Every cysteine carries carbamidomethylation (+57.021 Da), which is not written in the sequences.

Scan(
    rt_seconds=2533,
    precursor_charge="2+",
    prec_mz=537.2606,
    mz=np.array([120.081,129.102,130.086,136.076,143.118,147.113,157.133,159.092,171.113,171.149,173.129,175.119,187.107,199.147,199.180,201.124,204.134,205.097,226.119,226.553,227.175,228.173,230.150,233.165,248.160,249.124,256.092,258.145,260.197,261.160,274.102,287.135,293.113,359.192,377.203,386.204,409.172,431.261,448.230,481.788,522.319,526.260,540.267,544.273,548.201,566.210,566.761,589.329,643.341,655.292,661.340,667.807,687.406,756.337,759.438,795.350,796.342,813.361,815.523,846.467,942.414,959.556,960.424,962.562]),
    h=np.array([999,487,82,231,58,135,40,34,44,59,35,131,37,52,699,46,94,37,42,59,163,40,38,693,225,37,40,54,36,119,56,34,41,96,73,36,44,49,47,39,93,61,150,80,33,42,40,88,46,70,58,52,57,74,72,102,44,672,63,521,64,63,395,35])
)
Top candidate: IFGTDYETK
Estimated confidence: firm
Modified residues: none | Elemental formula: C49H72N10O17 | Error: -1.0 ppm | Matched intensity: 59% | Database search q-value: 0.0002 | Order not fixed by the main ion series: none
Marked peaks: immonium F (120.081), y1-H2O (129.102), y1-NH3 (130.086), immonium Y (136.076), y1 (147.113), internal FG (205.097), y2-H2O (230.150), a2 (233.165), y2 (248.160), internal GTD-H2O (256.092), b2 (261.160), internal GTD (274.102), internal YE (293.113), y3-H2O (359.192), y3 (377.203), y4 (540.267), y5 (655.292), y6 (756.337), y7-H2O (795.350), y7-NH3 (796.342), y7 (813.361), y8-H2O (942.414), y8 (960.424)
Apparently also in the isolation window: IISGLSAGAVKG, 2+, precursor 536.82. Ions: y2 (204.134), b2 (227.175), y5 (431.261), y7 (589.329), y9 (759.438), y10 (846.467), y11 (959.556)

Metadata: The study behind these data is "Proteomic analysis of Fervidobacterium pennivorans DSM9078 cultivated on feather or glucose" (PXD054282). In terms of species, the sample is from Fervidobacterium pennivorans DSM 9078. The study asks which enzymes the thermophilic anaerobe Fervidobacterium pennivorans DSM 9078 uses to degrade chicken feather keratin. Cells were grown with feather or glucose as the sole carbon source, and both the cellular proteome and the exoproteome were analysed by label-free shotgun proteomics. Sample details: strain: DSM 9078; genome: CP003260. The digestion used trypsin. The data come from Orbitrap Exploris 480.